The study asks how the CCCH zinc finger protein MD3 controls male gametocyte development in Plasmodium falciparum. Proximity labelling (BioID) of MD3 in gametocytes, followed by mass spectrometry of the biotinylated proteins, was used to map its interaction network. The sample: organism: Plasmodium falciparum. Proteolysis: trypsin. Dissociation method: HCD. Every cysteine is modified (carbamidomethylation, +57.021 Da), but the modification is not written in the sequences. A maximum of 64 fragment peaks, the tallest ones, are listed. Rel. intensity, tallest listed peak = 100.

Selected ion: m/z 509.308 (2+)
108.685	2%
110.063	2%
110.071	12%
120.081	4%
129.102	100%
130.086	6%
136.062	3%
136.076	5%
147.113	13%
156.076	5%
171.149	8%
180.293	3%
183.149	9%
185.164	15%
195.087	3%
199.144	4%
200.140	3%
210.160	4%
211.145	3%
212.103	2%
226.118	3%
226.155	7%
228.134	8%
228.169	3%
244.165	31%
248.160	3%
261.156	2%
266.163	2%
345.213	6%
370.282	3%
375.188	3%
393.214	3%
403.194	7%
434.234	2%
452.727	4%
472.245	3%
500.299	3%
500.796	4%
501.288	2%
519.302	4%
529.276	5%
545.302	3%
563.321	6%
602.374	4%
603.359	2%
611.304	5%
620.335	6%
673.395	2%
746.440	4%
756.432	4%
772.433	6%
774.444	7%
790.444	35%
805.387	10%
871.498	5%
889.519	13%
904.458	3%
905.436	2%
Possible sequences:
1. KVGLGFATPK: 0.99
Mods: none | Explained intensity: 65% | Cleavages seen: 8 of 9 | Precursor neutral mass: 1016.601 Da | Residues the ladder does not order: G3-L4
Annotated peaks:
- immonium F, 120.081
- y(1)-18, 129.102
- y(1)-17, 130.086
- y(1), 147.113
- b(2)-18, 210.160
- b(2)-17, 211.145
- y(2)-18, 226.155
- internal GLG, 228.134
- b(2), 228.169
- y(2), 244.165
- y(3), 345.213
- precursor-18^2, 500.299
- precursor-17^2, 500.796
- y(5)-18, 545.302
- y(5), 563.321
- b(6), 602.374
- y(6), 620.335
- b(7), 673.395
- b(8)-18, 756.432
- y(8)-18, 772.433
- b(8), 774.444
- y(8), 790.444
- b(9), 871.498
- y(9), 889.519